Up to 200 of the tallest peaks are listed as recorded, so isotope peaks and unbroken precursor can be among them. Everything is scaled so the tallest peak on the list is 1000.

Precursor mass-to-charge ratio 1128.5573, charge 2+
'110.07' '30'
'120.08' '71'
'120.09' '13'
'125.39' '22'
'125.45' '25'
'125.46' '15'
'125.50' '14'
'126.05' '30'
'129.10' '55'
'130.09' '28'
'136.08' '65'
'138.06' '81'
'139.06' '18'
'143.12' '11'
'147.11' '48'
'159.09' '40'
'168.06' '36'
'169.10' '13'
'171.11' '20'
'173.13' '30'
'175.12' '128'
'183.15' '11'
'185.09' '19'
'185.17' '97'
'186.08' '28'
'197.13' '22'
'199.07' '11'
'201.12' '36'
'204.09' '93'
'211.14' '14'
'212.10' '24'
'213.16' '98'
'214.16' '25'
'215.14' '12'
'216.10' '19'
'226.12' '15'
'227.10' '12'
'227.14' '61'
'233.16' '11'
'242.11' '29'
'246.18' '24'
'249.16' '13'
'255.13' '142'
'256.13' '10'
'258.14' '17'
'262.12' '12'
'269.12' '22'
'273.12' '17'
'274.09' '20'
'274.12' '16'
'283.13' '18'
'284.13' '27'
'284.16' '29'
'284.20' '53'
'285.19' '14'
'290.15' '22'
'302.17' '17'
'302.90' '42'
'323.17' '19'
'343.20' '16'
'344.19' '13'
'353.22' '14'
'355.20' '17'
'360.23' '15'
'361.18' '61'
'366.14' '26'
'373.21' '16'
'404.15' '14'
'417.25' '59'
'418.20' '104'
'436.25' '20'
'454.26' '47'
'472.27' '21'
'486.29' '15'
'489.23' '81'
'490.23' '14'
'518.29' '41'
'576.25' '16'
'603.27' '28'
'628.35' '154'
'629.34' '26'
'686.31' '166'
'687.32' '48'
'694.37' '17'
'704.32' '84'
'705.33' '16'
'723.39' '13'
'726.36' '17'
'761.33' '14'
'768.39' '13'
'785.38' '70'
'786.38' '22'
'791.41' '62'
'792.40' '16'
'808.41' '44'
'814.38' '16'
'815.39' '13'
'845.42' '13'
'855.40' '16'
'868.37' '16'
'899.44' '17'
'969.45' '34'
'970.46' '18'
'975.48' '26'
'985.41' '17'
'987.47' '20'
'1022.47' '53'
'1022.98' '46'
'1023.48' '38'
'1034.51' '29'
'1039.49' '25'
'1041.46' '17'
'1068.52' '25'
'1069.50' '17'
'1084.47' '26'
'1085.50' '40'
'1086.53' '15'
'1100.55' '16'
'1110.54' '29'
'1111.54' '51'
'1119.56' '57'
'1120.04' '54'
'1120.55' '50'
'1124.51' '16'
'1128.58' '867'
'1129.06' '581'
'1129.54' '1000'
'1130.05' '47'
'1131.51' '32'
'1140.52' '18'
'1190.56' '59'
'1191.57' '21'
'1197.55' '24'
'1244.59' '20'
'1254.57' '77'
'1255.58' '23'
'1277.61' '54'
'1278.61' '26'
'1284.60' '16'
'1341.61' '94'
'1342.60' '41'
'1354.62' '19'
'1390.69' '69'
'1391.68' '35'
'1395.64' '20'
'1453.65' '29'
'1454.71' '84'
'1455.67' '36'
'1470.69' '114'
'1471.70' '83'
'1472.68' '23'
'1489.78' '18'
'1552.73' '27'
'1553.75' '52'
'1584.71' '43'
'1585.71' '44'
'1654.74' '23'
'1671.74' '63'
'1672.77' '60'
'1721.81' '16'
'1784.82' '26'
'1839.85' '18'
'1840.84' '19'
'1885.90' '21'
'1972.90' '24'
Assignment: IVASTLSNPELFEEWTGNVK with a sodium ion in place of a proton (+21.982 Da); the site is not settled (prob. 0.90)
Protein: Aspartate aminotransferase, cytoplasmic (GOT1, P17174) | Taxon: Homo sapiens
Matched peaks:
120.08  imm F
129.10  y(1)-H2O
130.09  y(1)-NH3
147.11  y(1)
159.09  imm W
185.17  a(2)
213.16  b(2)
214.16  b(2)+i
246.18  y(2)
258.14  int VAS
273.12  int TGN
284.20  b(3)
302.17  int STL
343.20  y(3)-NH3
353.22  b(4)-H2O
360.23  y(3)
373.21  int ASTL
417.25  y(4)
454.26  b(5)-H2O
472.27  b(5)
518.29  y(5)
855.40  y(7)
1022.47  y(18)²⁺
1022.98  y(18)²⁺+i
1023.48  y(18)²⁺+2i
1119.56  prec-H2O²⁺
1120.04  prec-NH3²⁺
1120.55  prec-NH3²⁺+i
1131.51  y(9)
1244.59  y(10)
1453.65  y(12)-NH3
1470.69  y(12)
1471.70  y(12)+i
1552.73  b(14)
1584.71  y(13)
1585.71  y(13)+i
1654.74  y(14)-NH3
1671.74  y(14)
1721.81  b(15)-NH3
1784.82  y(15)
1839.85  b(16)
1885.90  y(16)
1972.90  y(17)

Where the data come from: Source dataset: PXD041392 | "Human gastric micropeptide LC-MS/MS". The sample derives from Homo sapiens. Sample details: extract: 3-10 kDa ultrafiltration fraction. Enzyme: trypsin. Instrument: Orbitrap Fusion Lumos (fragmentation by HCD).